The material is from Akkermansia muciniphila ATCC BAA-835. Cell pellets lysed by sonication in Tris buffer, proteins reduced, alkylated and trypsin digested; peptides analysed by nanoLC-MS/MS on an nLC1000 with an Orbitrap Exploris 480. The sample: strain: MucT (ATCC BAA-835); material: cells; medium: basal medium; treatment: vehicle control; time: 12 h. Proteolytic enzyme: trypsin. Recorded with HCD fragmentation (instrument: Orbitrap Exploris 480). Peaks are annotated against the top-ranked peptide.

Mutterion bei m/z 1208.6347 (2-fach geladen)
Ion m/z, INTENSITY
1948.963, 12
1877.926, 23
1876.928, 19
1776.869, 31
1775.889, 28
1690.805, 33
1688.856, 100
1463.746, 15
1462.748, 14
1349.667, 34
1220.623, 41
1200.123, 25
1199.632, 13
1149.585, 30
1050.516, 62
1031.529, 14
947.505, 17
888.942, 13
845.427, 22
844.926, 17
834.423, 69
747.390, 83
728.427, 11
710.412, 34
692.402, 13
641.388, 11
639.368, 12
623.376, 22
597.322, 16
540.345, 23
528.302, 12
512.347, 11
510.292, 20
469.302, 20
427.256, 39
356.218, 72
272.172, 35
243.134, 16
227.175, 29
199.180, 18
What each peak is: 199.180 a2; 227.175 b2; 243.134 internal LE; 272.172 y2; 356.218 b3; 427.256 internal LELA; 469.302 b4; 512.347 a5; 540.345 b5; 623.376 b6-H2O; 641.388 b6; 710.412 b7-H2O; 728.427 b7; 747.390 y7; 834.423 y8; 844.926 y16++; 845.427 y16++ 13C; 947.505 y9; 1050.516 y10; 1149.585 y11; 1199.632 p-H2O++; 1200.123 p-NH3++; 1220.623 y12; 1349.667 y13; 1462.748 y14; 1463.746 y14 13C; 1688.856 y16; 1775.889 y17; 1876.928 y18; 1877.926 y18 13C
What it could be:
  ILELATSPELEAVCISPGPSHPR - almost certain, 99%
Modifications: none; Monoisotopic mass: 2415.2468 Da; Precursor error: +3.3 ppm; Intensity explained: 84%; Bond coverage: 15 of 22; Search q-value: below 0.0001; Organism: Akkermansia muciniphila; Measured neutral mass: 2415.255 Da; Order not shown by the fragments: P8-E9, P17-H21, P22-R23